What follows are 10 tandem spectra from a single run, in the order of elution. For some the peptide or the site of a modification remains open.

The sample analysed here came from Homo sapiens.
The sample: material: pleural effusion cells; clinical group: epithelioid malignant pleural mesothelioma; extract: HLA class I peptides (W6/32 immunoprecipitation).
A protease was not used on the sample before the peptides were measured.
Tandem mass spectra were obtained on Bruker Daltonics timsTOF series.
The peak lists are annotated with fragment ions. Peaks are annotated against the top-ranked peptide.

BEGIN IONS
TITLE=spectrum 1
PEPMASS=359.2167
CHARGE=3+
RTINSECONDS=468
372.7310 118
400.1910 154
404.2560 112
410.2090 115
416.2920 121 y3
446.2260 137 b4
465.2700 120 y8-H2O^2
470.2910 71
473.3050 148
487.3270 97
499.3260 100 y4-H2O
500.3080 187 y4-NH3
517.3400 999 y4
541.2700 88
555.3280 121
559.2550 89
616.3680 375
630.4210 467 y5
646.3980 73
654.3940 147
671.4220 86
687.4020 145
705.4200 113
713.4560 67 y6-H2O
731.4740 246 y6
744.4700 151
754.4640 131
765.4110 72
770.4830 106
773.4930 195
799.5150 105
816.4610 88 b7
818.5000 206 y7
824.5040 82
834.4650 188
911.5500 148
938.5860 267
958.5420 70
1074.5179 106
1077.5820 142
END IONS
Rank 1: KESTITRKL
Reliability: 0.95
Modified residues: none
Formula: C46H86N14O15
Monoisotopic mass: 1074.6397 Da
Share of listed intensity explained: 42%

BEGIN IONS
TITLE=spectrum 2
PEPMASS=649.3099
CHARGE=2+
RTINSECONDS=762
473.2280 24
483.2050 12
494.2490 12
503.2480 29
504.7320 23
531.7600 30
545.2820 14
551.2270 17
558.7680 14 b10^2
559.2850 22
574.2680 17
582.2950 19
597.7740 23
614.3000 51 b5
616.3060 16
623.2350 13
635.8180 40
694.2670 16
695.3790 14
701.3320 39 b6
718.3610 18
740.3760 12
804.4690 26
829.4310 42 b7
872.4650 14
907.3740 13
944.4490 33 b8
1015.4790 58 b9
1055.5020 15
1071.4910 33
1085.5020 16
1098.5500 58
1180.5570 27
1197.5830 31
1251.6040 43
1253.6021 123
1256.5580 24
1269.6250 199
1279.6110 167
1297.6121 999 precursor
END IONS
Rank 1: REAWASKDATY
Reliability: 0.90
Modified residues: none
Formula: C57H84N16O19
Monoisotopic mass: 1296.6099 Da
Share of listed intensity explained: 52%
Source protein: DNA replication licensing factor MCM7 (MCM7, P33993)

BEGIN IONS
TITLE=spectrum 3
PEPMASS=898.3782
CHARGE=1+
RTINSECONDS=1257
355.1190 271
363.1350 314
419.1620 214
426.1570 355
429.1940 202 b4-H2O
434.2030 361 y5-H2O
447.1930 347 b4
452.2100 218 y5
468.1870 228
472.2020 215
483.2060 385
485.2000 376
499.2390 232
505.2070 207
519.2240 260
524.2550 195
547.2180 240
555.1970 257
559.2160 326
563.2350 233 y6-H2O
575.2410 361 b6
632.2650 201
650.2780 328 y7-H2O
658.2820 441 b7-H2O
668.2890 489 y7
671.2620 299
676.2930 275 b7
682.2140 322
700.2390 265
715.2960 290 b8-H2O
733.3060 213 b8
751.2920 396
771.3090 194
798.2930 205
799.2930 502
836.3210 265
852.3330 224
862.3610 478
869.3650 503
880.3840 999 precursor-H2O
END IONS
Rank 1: MVSEAGTGF
Reliability: 0.90
Modified residues: none
Formula: C38H59N9O14S
Monoisotopic mass: 897.3902 Da
Share of listed intensity explained: 37%
Source protein: Large ribosomal subunit protein bL33m (MRPL33, O75394)

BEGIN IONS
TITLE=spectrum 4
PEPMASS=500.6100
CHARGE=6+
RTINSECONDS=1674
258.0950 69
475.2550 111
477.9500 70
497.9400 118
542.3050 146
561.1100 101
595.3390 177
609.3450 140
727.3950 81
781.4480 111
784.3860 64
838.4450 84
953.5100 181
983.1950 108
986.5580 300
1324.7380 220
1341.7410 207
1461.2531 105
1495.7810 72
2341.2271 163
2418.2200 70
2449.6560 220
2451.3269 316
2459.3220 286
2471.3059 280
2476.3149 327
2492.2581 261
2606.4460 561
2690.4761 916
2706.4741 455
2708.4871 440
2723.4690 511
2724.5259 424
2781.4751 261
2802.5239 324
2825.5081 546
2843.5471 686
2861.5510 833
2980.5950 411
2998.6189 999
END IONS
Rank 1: no confident match

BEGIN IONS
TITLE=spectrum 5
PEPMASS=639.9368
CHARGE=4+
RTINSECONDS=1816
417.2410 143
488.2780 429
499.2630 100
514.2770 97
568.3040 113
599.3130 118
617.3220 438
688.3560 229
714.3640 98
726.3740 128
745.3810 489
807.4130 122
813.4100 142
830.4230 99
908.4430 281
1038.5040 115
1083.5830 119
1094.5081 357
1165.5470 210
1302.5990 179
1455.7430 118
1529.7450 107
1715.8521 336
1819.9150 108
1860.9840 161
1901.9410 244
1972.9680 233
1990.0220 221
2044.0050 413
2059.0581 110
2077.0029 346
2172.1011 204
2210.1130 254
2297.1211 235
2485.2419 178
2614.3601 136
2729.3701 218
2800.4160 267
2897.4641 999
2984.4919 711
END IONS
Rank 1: no reliable match

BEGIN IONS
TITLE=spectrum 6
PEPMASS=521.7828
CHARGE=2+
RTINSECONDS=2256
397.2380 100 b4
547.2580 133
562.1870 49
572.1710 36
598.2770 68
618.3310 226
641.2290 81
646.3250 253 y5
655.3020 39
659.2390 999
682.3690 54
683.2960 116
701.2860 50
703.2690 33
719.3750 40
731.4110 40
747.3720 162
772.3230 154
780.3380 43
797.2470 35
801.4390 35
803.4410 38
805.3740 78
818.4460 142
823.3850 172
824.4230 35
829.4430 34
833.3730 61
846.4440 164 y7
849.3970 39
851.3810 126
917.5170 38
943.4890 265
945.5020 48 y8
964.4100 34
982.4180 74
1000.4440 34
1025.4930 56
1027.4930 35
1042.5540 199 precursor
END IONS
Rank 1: PVSIFGYFI
Reliability: 0.50
Other contenders: VPSIFHLTE, probability 0.20

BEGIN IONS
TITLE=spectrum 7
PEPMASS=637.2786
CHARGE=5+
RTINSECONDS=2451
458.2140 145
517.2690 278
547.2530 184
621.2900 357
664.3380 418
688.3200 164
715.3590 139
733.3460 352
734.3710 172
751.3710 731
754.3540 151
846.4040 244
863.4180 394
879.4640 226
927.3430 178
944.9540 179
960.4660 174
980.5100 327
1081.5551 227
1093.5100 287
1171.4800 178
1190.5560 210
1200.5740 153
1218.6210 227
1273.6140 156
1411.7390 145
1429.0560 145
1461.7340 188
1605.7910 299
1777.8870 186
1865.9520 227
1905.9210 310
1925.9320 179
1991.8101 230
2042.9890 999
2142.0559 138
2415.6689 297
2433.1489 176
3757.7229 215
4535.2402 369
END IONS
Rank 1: no confident match

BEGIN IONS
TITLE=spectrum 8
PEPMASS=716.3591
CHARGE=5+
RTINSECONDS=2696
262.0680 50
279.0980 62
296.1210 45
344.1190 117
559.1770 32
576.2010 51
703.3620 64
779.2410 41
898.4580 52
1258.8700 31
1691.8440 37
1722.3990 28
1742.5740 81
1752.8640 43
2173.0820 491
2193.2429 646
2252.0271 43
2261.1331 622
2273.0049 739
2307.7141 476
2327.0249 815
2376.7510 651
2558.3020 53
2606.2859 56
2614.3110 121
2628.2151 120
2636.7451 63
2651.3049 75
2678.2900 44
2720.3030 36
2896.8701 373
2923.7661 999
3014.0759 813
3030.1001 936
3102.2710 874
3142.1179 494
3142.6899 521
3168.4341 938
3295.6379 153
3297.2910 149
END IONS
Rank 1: not identified

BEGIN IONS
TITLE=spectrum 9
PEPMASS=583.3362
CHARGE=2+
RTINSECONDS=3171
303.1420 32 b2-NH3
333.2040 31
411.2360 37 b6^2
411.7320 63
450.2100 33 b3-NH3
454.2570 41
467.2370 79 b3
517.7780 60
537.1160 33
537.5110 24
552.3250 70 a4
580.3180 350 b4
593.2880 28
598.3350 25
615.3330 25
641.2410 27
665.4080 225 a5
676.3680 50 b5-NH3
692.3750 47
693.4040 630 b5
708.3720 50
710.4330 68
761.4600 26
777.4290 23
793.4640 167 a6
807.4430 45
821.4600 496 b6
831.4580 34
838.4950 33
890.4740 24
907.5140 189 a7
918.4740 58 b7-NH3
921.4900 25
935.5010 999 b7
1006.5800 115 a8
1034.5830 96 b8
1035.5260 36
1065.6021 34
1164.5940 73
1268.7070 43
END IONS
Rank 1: YRFLIQNVL
Reliability: 0.90
Modified residues: none
Formula: C56H88N14O13
Monoisotopic mass: 1164.6655 Da
Share of listed intensity explained: 80%
Source protein: Isoleucine--tRNA ligase, cytoplasmic (IARS1, P41252)

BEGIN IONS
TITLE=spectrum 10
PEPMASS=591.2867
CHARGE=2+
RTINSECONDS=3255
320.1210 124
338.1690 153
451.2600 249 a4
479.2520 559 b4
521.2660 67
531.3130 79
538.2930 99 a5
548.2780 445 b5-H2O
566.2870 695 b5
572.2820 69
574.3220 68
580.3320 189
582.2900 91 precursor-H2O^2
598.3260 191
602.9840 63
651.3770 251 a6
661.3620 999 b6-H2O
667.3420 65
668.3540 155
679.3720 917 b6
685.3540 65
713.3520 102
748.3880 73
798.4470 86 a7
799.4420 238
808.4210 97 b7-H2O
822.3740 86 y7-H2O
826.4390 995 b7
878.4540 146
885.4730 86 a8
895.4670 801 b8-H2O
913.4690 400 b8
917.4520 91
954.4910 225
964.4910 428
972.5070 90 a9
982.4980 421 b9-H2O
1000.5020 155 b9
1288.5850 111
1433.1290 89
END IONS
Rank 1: DILHSIFSSY
Reliability: 0.95
Modified residues: none
Formula: C55H80N12O17
Monoisotopic mass: 1180.5764 Da
Share of listed intensity explained: 73%
Source protein: Importin-5 (IPO5, O00410)